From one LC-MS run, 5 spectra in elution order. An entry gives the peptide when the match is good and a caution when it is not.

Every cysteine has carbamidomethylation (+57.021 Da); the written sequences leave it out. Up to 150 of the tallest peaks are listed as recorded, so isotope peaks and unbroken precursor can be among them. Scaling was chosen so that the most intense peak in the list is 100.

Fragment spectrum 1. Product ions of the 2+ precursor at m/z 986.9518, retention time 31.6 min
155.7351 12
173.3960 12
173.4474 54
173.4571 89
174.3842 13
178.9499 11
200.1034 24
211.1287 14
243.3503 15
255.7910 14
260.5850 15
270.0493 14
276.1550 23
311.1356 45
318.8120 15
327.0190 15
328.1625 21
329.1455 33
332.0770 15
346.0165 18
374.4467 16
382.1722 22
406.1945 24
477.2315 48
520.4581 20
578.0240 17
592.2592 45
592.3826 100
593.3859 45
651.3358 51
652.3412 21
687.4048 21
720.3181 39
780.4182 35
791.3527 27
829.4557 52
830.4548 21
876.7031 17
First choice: EAQAQAQAQQQAGAN(deam)AGSDK
Posterior probability: 90%
Other candidates: none found
Formula: C77H125N27O34; Error: +0.4 ppm; Backbone bonds with an ion: 6 of 19; Observed mass: 1971.889 Da
Interpreted peaks:
| m/z | ion |
|---|---|
| 200.10 | int. AGA |
| 311.14 | b3-H2O |
| 328.16 | int. QAQ |
| 329.15 | b3 |
| 382.17 | b4-H2O |
| 406.19 | y4 |
| 477.23 | y5 |
| 592.26 | y6 |
| 720.32 | y8 |
| 791.35 | y9 |

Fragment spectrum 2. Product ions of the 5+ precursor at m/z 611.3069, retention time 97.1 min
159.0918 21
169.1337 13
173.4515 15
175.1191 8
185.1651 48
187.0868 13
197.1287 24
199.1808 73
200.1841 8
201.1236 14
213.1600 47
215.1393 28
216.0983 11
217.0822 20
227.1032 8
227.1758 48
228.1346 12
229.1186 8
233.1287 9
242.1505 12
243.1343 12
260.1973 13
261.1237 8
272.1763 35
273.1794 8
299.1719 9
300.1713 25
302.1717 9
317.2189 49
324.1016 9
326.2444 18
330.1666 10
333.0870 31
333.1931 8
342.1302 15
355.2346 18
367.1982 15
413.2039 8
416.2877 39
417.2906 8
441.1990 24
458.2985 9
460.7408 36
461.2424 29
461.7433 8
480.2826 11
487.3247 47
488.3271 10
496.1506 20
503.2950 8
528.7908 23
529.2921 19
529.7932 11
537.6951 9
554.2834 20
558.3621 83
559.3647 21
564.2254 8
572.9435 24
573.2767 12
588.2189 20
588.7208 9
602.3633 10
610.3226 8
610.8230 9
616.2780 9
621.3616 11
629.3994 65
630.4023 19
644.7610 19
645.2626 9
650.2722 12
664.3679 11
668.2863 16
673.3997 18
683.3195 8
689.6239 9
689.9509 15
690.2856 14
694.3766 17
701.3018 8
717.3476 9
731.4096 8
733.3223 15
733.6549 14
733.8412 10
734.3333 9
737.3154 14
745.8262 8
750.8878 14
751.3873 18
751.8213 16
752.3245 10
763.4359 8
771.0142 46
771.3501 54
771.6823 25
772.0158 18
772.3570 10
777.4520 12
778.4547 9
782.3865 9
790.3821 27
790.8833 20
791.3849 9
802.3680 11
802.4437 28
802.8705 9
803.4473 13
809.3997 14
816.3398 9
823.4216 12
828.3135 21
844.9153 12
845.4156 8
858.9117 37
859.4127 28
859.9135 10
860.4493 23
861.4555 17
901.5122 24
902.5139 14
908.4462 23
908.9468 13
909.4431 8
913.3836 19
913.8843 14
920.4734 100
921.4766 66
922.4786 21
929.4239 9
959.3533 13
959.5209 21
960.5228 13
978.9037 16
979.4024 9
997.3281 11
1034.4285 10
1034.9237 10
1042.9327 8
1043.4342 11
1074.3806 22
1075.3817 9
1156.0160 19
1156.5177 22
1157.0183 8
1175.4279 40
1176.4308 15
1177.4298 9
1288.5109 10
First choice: ILQMHAN(deam)NREEIEHVYCGDIAAAVGLK
Posterior probability: 90%
Other candidates: ILQMHANN(deam)REEIEHVYCGDIAAAVGLK [10%]
The site of the modification is ambiguous.
Formula: C131H210N38O42S2; Error: +2.5 ppm; Backbone bonds with an ion: 14 of 26; Observed mass: 3051.498 Da
Interpreted peaks (top candidate):
| m/z | ion |
|---|---|
| 199.18 | a2 |
| 200.18 | a2 iso1 |
| 227.18 | b2 |
| 228.13 | int. AVG |
| 242.15 | int. AAV |
| 260.20 | y2 |
| 299.17 | int. AAVG |
| 317.22 | y3 |
| 333.09 | int. CGD |
| 355.23 | b3 |
| 416.29 | y4 |
| 417.29 | y4 iso1 |
| 487.32 | y5 |
| 488.33 | y5 iso1 |
| 496.15 | int. YCGD |
| 558.36 | y6 |
| 559.36 | y6 iso1 |
| 572.94 | b14 3+ |
| 573.28 | b14 3+ iso1 |
| 629.40 | y7 |
| 630.40 | y7 iso1 |
| 694.38 | b6 |
| 717.35 | b12-NH3 2+ |
| 771.01 | b19 3+ |
| 771.35 | b19 3+ iso1 |
| 771.68 | b19 3+ iso2 |
| 772.02 | b19 3+ iso3 |
| 790.38 | b13 2+ |
| 790.88 | b13 2+ iso1 |
| 791.38 | b13 2+ iso2 |
| 809.40 | b7 |
| 858.91 | b14 2+ |
| 859.41 | b14 2+ iso1 |
| 859.91 | b14 2+ iso2 |
| 908.45 | b15 2+ |
| 908.95 | b15 2+ iso1 |
| 909.44 | b15 2+ iso2 |
| 1156.02 | b19 2+ |
| 1156.52 | b19 2+ iso1 |
| 1157.02 | b19 2+ iso2 |

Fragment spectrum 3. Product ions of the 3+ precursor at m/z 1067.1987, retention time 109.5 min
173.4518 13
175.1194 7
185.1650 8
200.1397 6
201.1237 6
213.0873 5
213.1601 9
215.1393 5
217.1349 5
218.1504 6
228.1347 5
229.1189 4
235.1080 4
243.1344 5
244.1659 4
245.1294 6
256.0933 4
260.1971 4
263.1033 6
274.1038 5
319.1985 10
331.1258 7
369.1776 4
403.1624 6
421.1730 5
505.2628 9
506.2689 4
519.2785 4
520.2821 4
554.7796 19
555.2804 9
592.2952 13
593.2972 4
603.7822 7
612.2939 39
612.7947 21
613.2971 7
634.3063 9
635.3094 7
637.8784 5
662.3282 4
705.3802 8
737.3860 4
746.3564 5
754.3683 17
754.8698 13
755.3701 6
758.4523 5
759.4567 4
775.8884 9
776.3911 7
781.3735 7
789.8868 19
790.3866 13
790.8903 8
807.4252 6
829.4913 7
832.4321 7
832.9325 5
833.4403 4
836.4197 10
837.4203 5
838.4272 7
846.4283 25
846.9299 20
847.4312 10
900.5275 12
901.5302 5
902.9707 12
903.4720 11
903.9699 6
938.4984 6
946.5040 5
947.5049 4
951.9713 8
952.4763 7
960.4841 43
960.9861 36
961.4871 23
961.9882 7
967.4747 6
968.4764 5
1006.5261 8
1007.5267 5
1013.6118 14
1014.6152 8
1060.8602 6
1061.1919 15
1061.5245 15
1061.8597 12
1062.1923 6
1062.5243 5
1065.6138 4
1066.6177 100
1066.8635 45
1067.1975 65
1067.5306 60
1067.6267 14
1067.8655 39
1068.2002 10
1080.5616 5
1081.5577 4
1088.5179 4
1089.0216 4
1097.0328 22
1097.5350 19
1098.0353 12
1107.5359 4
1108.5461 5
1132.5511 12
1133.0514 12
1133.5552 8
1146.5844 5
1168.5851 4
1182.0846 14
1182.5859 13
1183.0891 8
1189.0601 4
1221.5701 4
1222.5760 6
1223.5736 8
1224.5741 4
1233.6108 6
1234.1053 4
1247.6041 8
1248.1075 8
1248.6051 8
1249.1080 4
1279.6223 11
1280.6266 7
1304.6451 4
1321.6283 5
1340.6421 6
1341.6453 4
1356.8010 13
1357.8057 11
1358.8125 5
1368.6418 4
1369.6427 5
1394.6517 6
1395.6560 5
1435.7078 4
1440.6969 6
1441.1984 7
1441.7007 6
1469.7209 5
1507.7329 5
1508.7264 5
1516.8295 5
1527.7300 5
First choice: NPRPTRAEAN(deam)DVANAILDGTDAVMLSGETAK isolated at M+1
Posterior probability: 65%
Other candidates: N(deam)PRPTRAEANDVANAILDGTDAVMLSGETAK isolated at M+1 [25%]
Observed mass: 3198.574 Da (M+1 peak)
Interpreted peaks (top candidate):
| m/z | ion |
|---|---|
| 200.14 | y2-H2O |
| 201.12 | y2-NH3 |
| 218.15 | y2 |
| 229.12 | int. LD |
| 256.09 | int. DGT-H2O |
| 274.10 | int. DGT |
| 319.20 | y3 |
| 505.26 | y5 |
| 506.27 | y5 iso1 |
| 554.78 | b10 2+ |
| 555.28 | b10 2+ iso1 |
| 592.30 | y6 |
| 593.30 | y6 iso1 |
| 603.78 | b11-NH3 2+ |
| 612.29 | b11 2+ |
| 612.79 | b11 2+ iso1 |
| 613.30 | b11 2+ iso2 |
| 705.38 | y7 |
| 754.37 | b14 2+ |
| 754.87 | b14 2+ iso1 |
| 755.37 | b14 2+ iso2 |
| 781.37 | b15-NH3 2+ |
| 789.89 | b15 2+ |
| 790.39 | b15 2+ iso1 |
| 790.89 | b15 2+ iso2 |
| 836.42 | y8 |
| 837.42 | y8 iso1 |
| 846.43 | b16 2+ |
| 846.93 | b16 2+ iso1 |
| 847.43 | b16 2+ iso2 |
| 902.97 | b17 2+ |
| 903.47 | b17 2+ iso1 |
| 903.97 | b17 2+ iso2 |
| 951.97 | b18-NH3 2+ |
| 952.48 | b18-NH3 2+ iso1 |
| 960.48 | b18 2+ |
| 960.99 | b18 2+ iso1 |
| 961.49 | b18 2+ iso2 |
| 961.99 | b18 2+ iso3 |
| 1006.53 | y10 |
| 1007.53 | y10 iso1 |
| 1060.86 | precursor-H2O 3+ |
| 1061.19 | precursor-NH3 3+ |
| 1061.52 | precursor-NH3 3+ iso1 |
| 1061.86 | precursor-NH3 3+ iso2 |
| 1062.19 | precursor-NH3 3+ iso3 |
| 1066.86 | precursor 3+ |
| 1067.20 | precursor 3+ iso1 |
| 1067.53 | precursor 3+ iso2 |
| 1067.87 | precursor 3+ iso3 |
| 1080.56 | a10 |
| 1081.56 | a10 iso1 |
| 1088.52 | b21-NH3 2+ |
| 1089.02 | b21-NH3 2+ iso1 |
| 1097.03 | b21 2+ |
| 1097.54 | b21 2+ iso1 |
| 1098.04 | b21 2+ iso2 |
| 1108.55 | b10 |
| 1132.55 | b22 2+ |
| 1133.05 | b22 2+ iso1 |
| 1133.56 | b22 2+ iso2 |
| 1182.08 | b23 2+ |
| 1182.59 | b23 2+ iso1 |
| 1183.09 | b23 2+ iso2 |
| 1223.57 | b11 |
| 1224.57 | b11 iso1 |
| 1247.60 | b24 2+ |
| 1248.11 | b24 2+ iso1 |
| 1248.61 | b24 2+ iso2 |
| 1249.11 | b24 2+ iso3 |
| 1279.62 | y13 |
| 1280.63 | y13 iso1 |
| 1394.65 | y14 |
| 1395.66 | y14 iso1 |
| 1440.70 | b28 2+ |
| 1441.20 | b28 2+ iso1 |
| 1441.70 | b28 2+ iso2 |
| 1507.73 | b14 |
| 1508.73 | b14 iso1 |

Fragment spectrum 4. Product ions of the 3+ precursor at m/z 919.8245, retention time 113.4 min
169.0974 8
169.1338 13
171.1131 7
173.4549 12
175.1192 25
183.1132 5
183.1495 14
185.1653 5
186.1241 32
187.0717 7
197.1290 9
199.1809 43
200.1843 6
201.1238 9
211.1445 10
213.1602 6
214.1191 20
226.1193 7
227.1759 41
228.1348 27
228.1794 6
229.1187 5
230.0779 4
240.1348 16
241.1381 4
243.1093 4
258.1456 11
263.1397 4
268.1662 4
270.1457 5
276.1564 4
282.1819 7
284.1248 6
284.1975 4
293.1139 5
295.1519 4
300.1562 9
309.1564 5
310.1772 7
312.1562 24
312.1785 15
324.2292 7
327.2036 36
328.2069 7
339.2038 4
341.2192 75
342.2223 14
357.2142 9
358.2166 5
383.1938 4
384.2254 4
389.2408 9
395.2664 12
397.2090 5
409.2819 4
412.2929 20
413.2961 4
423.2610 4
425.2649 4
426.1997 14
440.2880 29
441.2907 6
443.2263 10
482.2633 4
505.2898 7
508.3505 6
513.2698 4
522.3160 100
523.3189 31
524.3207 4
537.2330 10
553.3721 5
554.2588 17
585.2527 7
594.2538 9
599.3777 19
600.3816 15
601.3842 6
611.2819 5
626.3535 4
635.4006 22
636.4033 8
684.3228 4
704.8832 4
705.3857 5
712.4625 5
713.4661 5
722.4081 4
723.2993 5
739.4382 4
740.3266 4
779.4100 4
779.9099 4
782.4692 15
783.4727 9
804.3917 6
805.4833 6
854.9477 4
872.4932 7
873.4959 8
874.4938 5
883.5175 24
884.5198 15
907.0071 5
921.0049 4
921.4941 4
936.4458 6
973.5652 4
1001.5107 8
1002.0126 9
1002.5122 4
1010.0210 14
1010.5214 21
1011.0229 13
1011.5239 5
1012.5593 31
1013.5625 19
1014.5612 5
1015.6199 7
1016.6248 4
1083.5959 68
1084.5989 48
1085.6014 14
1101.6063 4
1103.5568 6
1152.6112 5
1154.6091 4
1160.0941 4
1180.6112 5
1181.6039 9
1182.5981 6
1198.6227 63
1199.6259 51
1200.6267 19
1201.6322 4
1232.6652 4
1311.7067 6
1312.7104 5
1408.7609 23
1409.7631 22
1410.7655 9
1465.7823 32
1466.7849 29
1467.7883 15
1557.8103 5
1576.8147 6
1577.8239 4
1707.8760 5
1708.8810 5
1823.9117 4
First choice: ILNVLGEPVDNQGPLN(deam)AETFLPIHR
Posterior probability: 50%
Other candidates: ILNVLGEPVDNQGPIN(deam)AETFLPIHR [50%]
The I/L forms fit the peaks equally well.
Observed mass: 2756.452 Da
Interpreted peaks (top candidate):
| m/z | ion |
|---|---|
| 169.13 | int. PV-CO |
| 171.11 | int. LG |
| 175.12 | y1 |
| 183.15 | int. PL-CO |
| 185.17 | int. VL-CO |
| 186.12 | int. NV-CO |
| 187.07 | int. GE |
| 197.13 | int. PV |
| 199.18 | a2 |
| 200.18 | a2 iso1 |
| 201.12 | int. LN(deam)-CO |
| 211.14 | int. PL |
| 213.16 | int. VL |
| 214.12 | int. NV |
| 227.18 | b2 |
| 228.13 | int. LN |
| 228.18 | b2 iso1 |
| 229.12 | int. LN(deam) |
| 230.08 | int. DN |
| 243.11 | int. NQ |
| 268.17 | int. GPL |
| 284.12 | int. GEP |
| 295.15 | y2-NH3 |
| 300.16 | int. LGE |
| 312.16 | int. PVD |
| 312.18 | y2 |
| 324.23 | int. LPI |
| 327.20 | int. LNV |
| 328.21 | int. LNV iso1 |
| 341.22 | b3 |
| 342.22 | b3 iso1 |
| 383.19 | int. GEPV |
| 384.23 | int. NVLG |
| 397.21 | int. LGEP |
| 412.29 | a4 |
| 413.30 | a4 iso1 |
| 423.26 | b4-NH3 |
| 425.26 | y3 |
| 426.20 | int. PVDN |
| 440.29 | b4 |
| 441.29 | b4 iso1 |
| 505.29 | y4-NH3 |
| 522.32 | y4 |
| 523.32 | y4 iso1 |
| 524.32 | y4 iso2 |
| 553.37 | b5 |
| 554.26 | int. PVDNQ |
| 611.28 | int. PVDNQG |
| 635.40 | y5 |
| 636.40 | y5 iso1 |
| 704.88 | y12 2+ |
| 705.39 | y12 2+ iso1 |
| 722.41 | b7-NH3 |
| 739.44 | b7 |
| 782.47 | y6 |
| 783.47 | y6 iso1 |
| 883.52 | y7 |
| 884.52 | y7 iso1 |
| 1001.51 | y18-NH3 2+ |
| 1002.01 | y18-NH3 2+ iso1 |
| 1002.51 | y18-NH3 2+ iso2 |
| 1010.02 | y18 2+ |
| 1010.52 | y18 2+ iso1 |
| 1011.02 | y18 2+ iso2 |
| 1011.52 | y18 2+ iso3 |
| 1012.56 | y8 |
| 1013.56 | y8 iso1 |
| 1014.56 | y8 iso2 |
| 1083.60 | y9 |
| 1084.60 | y9 iso1 |
| 1085.60 | y9 iso2 |
| 1180.61 | y10-H2O |
| 1181.60 | y10-NH3 |
| 1182.60 | y10-NH3 iso1 |
| 1198.62 | y10 |
| 1199.63 | y10 iso1 |
| 1200.63 | y10 iso2 |
| 1201.63 | y10 iso3 |
| 1311.71 | y11 |
| 1312.71 | y11 iso1 |
| 1408.76 | y12 |
| 1409.76 | y12 iso1 |
| 1410.77 | y12 iso2 |
| 1465.78 | y13 |
| 1466.78 | y13 iso1 |
| 1467.79 | y13 iso2 |
| 1576.81 | y14-NH3 |
| 1577.82 | y14-NH3 iso1 |
| 1707.88 | y15 |
| 1708.88 | y15 iso1 |

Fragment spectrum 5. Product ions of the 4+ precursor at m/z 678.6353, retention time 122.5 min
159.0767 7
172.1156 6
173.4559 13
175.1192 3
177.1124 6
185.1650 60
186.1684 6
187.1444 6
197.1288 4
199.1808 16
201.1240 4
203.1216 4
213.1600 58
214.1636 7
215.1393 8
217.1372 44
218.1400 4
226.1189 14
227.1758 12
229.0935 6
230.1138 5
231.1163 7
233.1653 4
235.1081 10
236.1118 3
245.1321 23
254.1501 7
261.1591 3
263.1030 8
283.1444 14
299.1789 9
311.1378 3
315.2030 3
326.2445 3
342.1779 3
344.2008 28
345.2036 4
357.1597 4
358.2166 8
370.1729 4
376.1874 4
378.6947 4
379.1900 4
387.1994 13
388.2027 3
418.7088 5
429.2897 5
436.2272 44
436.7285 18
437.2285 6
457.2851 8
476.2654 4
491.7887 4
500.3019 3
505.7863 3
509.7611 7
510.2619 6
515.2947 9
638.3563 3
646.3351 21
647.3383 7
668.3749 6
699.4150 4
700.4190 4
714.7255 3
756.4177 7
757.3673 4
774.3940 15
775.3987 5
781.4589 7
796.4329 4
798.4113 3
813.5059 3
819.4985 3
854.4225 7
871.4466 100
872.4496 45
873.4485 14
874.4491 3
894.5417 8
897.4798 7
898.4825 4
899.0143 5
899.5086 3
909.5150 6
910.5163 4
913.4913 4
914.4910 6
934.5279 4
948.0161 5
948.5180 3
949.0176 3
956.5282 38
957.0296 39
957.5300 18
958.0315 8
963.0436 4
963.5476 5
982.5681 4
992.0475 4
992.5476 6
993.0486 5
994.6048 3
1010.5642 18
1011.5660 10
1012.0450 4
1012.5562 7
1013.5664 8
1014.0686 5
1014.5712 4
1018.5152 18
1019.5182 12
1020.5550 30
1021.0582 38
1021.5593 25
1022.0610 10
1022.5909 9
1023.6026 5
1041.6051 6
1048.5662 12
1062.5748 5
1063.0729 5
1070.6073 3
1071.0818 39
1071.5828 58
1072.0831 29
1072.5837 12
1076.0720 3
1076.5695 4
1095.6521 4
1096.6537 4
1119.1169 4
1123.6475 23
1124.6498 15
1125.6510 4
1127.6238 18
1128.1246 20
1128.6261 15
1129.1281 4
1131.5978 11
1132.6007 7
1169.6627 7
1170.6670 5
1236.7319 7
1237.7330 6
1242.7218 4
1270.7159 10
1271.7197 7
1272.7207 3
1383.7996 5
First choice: LVMLLTGAPSIRDVILFPQMKPRD isolated at M+1
Posterior probability: 99%
Other candidates: none found
Formula: C123H208N32O32S2; Backbone bonds with an ion: 15 of 23; Observed mass: 2710.512 Da (M+1 peak)
Interpreted peaks:
| m/z | ion |
|---|---|
| 159.08 | int. TG |
| 185.17 | a2 |
| 186.17 | a2 iso1 |
| 187.14 | int. LT-CO |
| 197.13 | int. LT-H2O |
| 199.18 | int. LL-CO |
| 201.12 | int. SI |
| 203.12 | int. VM-CO |
| 213.16 | b2 |
| 214.16 | b2 iso1 |
| 215.14 | int. LT |
| 217.14 | int. ML-CO |
| 218.14 | int. ML-CO iso1 |
| 226.12 | int. PQ |
| 227.18 | int. LL |
| 230.11 | int. TGA |
| 231.12 | int. VM |
| 233.17 | int. LF-CO |
| 245.13 | int. ML |
| 261.16 | int. LF |
| 326.24 | int. VIL |
| 344.20 | b3 |
| 345.20 | b3 iso1 |
| 357.16 | int. PQM |
| 358.22 | int. MLL |
| 370.17 | y3-NH3 |
| 378.69 | y6-H2O 2+ |
| 379.19 | y6-NH3 2+ |
| 387.20 | y3 |
| 388.20 | int. QMK |
| 429.29 | a4 |
| 436.23 | y7 2+ |
| 436.73 | y7 2+ iso1 |
| 437.23 | y7 2+ iso2 |
| 457.29 | b4 |
| 509.76 | y8 2+ |
| 510.26 | y8 2+ iso1 |
| 515.29 | y4 |
| 646.34 | y5 |
| 647.34 | y5 iso1 |
| 668.37 | int. PSIRDV |
| 757.37 | y6-NH3 |
| 774.39 | y6 |
| 775.40 | y6 iso1 |
| 781.46 | b8-H2O |
| 854.42 | y7-NH3 |
| 871.45 | y7 |
| 872.45 | y7 iso1 |
| 873.45 | y7 iso2 |
| 874.45 | y7 iso3 |
| 948.02 | y16-NH3 2+ |
| 948.52 | y16-NH3 2+ iso1 |
| 949.02 | y16-NH3 2+ iso2 |
| 956.53 | y16 2+ |
| 957.03 | y16 2+ iso1 |
| 957.53 | y16 2+ iso2 |
| 958.03 | y16 2+ iso3 |
| 992.05 | y17 2+ |
| 992.55 | y17 2+ iso1 |
| 993.05 | y17 2+ iso2 |
| 1012.05 | y18-NH3 2+ |
| 1018.52 | y8 |
| 1019.52 | y8 iso1 |
| 1020.56 | y18 2+ |
| 1021.06 | y18 2+ iso1 |
| 1021.56 | y18 2+ iso2 |
| 1022.06 | y18 2+ iso3 |
| 1062.57 | y19-NH3 2+ |
| 1063.07 | y19-NH3 2+ iso1 |
| 1071.08 | y19 2+ |
| 1071.58 | y19 2+ iso1 |
| 1072.08 | y19 2+ iso2 |
| 1072.58 | y19 2+ iso3 |
| 1096.65 | b11 |
| 1119.12 | y20-NH3 2+ |
| 1127.62 | y20 2+ |
| 1128.12 | y20 2+ iso1 |
| 1128.63 | y20 2+ iso2 |
| 1129.13 | y20 2+ iso3 |
| 1131.60 | y9 |
| 1132.60 | y9 iso1 |

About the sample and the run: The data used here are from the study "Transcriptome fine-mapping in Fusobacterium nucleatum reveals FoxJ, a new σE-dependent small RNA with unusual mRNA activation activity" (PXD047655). Taxonomy: Fusobacterium nucleatum subsp. nucleatum ATCC 23726. The sample: strain: ATCC 23726; material: cells; genome: NZ_CP028109.1. Enzymatic digestion was performed using trypsin. Fragmentation by HCD; spectra measured on Orbitrap Fusion.